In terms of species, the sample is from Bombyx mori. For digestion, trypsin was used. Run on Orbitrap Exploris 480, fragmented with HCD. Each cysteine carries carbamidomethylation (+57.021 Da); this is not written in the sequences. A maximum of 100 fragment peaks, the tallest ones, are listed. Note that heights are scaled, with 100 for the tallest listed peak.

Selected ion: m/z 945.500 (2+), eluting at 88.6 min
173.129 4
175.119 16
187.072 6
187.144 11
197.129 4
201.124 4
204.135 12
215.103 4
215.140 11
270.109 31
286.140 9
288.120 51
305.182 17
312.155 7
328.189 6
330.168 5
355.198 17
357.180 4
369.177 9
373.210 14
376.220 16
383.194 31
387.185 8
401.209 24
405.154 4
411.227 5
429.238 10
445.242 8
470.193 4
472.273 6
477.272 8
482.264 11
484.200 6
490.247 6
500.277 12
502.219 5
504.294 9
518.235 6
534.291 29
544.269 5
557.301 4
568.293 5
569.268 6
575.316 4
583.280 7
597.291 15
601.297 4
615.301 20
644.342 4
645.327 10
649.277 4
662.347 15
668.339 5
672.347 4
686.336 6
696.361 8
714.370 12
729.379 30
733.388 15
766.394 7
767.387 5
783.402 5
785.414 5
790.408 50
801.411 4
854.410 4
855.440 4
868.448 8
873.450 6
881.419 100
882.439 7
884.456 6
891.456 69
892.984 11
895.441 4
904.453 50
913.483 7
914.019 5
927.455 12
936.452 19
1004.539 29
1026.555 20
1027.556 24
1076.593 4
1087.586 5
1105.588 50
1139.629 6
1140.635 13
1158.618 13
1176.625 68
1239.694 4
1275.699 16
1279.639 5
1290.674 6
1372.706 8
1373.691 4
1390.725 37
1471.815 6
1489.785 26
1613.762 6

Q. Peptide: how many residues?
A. A total of 20 residues.

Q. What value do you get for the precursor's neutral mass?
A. Using (m/z − 1.00728) × 2, the mass is 1888.985 Da.

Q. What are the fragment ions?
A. 187.072 = b(2); 187.144 = internal-TI-CO; 197.129 = internal-TI-H2O; 204.135 = y(2); 215.103 = internal-VD; 215.140 = internal-TI; 270.109 = b(3)-H2O; 286.140 = internal-DVA; 288.120 = b(3); 305.182 = y(3); 312.155 = internal-DTI-H2O; 328.189 = internal-IVD; 330.168 = internal-DTI; 373.210 = a(4); 376.220 = y(4); 383.194 = b(4)-H2O; 401.209 = b(4); 429.238 = internal-DTIV; 477.272 = y(5); 482.264 = b(5)-H2O; 500.277 = b(5); 534.291 = y(6); 597.291 = b(6)-H2O; 615.301 = b(6); 644.342 = y(7)-H2O; 645.327 = y(7)-NH3; 662.347 = y(7); 696.361 = b(7)-H2O; 714.370 = b(7); 733.388 = y(8); 767.387 = b(8)-H2O; 785.414 = b(8); 790.408 = y(9); 868.448 = b(9)-H2O; 873.450 = y(10)-H2O; 891.456 = y(10); 1004.539 = y(11); 1087.586 = y(12)-H2O; 1105.588 = y(12); 1158.618 = y(13)-H2O; 1176.625 = y(13); 1275.699 = y(14); 1372.706 = y(15)-H2O; 1373.691 = y(15)-NH3; 1390.725 = y(15); 1489.785 = y(16)

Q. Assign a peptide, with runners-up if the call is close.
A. ADTIVDVATLTGAQGTATGK
ID confidence: near certain, 99%

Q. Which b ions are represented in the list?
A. b2, b3, b4, b5, b6, b7 and b8.

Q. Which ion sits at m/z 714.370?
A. The ion b(7) gives the peak at m/z 714.370; it corresponds to the first 7 residues (ADTIVDV), charge 1+.